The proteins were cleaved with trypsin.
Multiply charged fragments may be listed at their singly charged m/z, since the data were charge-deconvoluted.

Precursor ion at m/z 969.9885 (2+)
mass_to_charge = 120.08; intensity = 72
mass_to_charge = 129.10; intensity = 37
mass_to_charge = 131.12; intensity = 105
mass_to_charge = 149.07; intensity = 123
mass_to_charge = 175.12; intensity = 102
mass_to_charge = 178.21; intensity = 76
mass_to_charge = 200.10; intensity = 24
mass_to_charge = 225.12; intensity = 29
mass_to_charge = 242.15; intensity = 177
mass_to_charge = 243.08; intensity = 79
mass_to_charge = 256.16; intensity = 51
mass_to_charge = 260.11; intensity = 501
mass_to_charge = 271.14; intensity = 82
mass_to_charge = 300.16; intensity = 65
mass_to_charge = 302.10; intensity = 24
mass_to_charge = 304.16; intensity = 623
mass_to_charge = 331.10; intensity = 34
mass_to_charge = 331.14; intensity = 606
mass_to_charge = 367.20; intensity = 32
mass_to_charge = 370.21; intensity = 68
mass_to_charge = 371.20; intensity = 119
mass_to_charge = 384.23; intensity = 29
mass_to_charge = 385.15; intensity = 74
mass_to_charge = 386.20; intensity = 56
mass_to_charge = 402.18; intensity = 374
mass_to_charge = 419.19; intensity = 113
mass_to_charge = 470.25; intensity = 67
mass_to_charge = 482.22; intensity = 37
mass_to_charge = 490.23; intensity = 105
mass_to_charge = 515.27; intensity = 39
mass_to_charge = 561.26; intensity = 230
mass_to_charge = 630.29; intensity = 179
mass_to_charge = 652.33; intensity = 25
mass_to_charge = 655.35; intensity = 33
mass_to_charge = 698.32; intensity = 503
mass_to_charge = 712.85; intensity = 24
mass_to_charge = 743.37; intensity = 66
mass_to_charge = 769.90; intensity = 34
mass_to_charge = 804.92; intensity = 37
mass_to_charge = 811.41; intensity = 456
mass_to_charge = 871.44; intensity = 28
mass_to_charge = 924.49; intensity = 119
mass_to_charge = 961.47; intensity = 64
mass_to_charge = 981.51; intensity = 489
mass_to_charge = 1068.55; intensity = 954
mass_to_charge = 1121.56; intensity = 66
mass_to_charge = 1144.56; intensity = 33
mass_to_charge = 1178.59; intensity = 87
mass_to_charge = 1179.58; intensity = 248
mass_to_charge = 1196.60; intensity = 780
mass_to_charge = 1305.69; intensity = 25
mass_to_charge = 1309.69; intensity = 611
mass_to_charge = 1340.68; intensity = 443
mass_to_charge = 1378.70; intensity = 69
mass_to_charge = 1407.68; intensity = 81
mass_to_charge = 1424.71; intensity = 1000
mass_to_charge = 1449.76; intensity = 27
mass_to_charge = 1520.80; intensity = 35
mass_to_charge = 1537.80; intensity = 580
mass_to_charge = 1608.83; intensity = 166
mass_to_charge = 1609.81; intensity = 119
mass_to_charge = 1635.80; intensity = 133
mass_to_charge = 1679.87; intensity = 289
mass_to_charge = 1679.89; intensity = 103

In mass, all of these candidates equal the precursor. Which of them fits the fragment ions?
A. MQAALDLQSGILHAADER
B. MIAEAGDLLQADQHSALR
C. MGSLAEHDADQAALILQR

Pick A, MQAALDLQSGILHAADER.

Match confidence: near certain
Assigned peaks: 1424.71 y13, 1068.55 y10, 1196.60 y11, 304.16 y2, 1309.69 y12, 331.14 b3, 1537.80 y14, 698.32 y6, 260.11 b2, 981.51 y9, 811.41 y7, 402.18 b4, 1679.87 y16, 1179.58 y11-NH3, 561.26 y5, 630.29 b6, 242.15 internal LQ, 1608.83 y15, 1635.80 b16, 924.49 y8, 419.19 y3, 490.23 y4, 175.12 y1, 1178.59 y11-H2O, 271.14 internal QAA, 1407.68 y13-NH3, 243.08 b2-NH3, 385.15 b4-NH3, 1378.70 b13, 743.37 b7, 300.16 internal ALD, 961.47 precursor-NH3++, 386.20 internal LQSG, 515.27 b5, 804.92 y15++, 1520.80 b15, 655.35 y12++, 384.23 internal QAAL, 871.44 b8, 1449.76 b14, 712.85 y13++, 200.10 internal QA